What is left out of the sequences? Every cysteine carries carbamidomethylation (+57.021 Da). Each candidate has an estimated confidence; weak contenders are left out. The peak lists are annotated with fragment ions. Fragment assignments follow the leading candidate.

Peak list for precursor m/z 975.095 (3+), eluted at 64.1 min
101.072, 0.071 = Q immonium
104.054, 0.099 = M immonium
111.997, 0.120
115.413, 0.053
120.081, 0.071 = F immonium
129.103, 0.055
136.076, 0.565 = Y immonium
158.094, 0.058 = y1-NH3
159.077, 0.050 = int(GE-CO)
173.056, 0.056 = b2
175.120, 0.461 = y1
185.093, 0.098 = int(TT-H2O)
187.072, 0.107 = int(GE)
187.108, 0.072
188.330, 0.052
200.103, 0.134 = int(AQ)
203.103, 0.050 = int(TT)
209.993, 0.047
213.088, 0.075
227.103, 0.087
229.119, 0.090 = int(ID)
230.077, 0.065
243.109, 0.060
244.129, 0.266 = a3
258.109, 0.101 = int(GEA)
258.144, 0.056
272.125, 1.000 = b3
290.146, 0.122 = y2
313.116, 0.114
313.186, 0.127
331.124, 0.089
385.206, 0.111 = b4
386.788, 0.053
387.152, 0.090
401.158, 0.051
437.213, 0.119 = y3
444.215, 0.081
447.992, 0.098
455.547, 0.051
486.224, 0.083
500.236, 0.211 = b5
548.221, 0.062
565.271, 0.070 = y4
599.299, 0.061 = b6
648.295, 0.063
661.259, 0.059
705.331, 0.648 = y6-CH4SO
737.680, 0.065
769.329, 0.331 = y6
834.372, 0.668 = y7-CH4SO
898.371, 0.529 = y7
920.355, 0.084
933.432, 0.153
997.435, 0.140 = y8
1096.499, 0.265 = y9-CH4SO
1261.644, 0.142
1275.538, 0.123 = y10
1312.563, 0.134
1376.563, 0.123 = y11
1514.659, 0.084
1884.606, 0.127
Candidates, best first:
1. DGVIDVGEAQTMETTTDYVEGM[+15.9949]QFDR 99%
Mods: oxidation on M22
Calculated mass: 2922.2535 Da
Backbone bonds with an ion: 14 of 25
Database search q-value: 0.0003
Residues the ladder does not order: D1-G2, G7-T15, D17-Y18, G21-M22

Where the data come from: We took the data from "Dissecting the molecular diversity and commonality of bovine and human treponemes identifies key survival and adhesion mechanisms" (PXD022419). The sample: organism: Treponema pedis; material: cell pellet. Peptides were produced with trypsin as the protease. Instrument used: Q Exactive.